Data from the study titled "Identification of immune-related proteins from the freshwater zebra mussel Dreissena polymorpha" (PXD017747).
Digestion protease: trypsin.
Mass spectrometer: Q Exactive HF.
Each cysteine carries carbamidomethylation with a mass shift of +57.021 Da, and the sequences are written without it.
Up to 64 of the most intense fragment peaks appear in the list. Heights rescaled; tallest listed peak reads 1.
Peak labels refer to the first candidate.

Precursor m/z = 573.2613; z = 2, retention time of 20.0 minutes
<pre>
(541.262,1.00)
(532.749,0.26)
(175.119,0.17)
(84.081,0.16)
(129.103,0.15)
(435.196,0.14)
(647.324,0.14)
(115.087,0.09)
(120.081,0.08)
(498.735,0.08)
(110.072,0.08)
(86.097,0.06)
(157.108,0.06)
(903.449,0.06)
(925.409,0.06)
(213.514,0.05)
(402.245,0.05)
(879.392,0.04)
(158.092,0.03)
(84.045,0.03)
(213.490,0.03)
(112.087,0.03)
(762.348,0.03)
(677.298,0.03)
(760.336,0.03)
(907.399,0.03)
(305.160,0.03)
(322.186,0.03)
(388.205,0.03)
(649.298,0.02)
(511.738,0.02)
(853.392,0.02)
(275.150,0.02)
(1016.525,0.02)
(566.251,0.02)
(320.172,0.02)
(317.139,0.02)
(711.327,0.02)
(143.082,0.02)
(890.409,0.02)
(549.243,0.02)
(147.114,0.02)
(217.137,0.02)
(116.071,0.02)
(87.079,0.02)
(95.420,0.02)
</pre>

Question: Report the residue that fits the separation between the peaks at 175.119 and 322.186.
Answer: Delta = 147.067; match: phenylalanine (F) (residue mass 147.068).

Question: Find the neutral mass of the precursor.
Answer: Computed: 1144.508 Da. Method: (m/z − 1.00728) × 2.

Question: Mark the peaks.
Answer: [(175.12, "y1"), (322.19, "y2"), (711.33, "y6"), (320.17, "b2"), (435.20, "b3"), (549.24, "b5"), (677.30, "b6"), (157.11, "y1-H2O"), (158.09, "y1-NH3"), (305.16, "y2-NH3"), (647.32, "y6-CH4SO"), (762.35, "y7-CH4SO"), (760.34, "b7-CH4SO"), (541.26, "p-CH4SO++"), (84.05, "immonium Q-NH3"), (112.09, "immonium R-NH3"), (120.08, "immonium F")]

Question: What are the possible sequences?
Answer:
#1 RYDGGQM(+15.99)FR: 0.99

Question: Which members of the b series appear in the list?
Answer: b2, b3, b5 and b6.